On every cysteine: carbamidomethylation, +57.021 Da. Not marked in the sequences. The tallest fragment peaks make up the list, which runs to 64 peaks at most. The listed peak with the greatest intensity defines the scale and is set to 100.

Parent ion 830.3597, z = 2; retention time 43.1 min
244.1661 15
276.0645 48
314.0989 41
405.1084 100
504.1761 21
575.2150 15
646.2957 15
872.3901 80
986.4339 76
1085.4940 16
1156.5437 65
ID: DCEVAVNPECAGNPK
ID confidence: secure, 99%
Modified residues: only the fixed ones
Formula: C66H106N20O26S2
Calculated mass: 1658.7029 Da
Explained intensity: 92%
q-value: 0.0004
Protein match: Uncharacterized protein (THAPSDRAFT_9268, B8CAU5)
Measured neutral mass: 1658.705 Da
Labelled peaks: 244.1661 y2, 276.0645 b2, 405.1084 b3, 504.1761 b4, 575.2150 b5, 646.2957 y6, 872.3901 y8, 986.4339 y9, 1085.4940 y10, 1156.5437 y11

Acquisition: The study asks how marine diatoms respond at the proteome level to scarce zinc and cobalt, and identifies two Zn/Co responsive proteins (ZCRP-A and ZCRP-B). In this dataset, Thalassiosira pseudonana cultures grown with added zinc (no cobalt) or with a range of added cobalt (no zinc) were analysed by label-free global proteomics. Experimental condition: organism: Thalassiosira pseudonana; strain: CCMP1335; material: whole cells; treatment: cobalt added (no zinc); time: log phase; medium: EDTA-buffered trace metal seawater medium. Digestion enzyme: trypsin. Spectrometer: Q Exactive.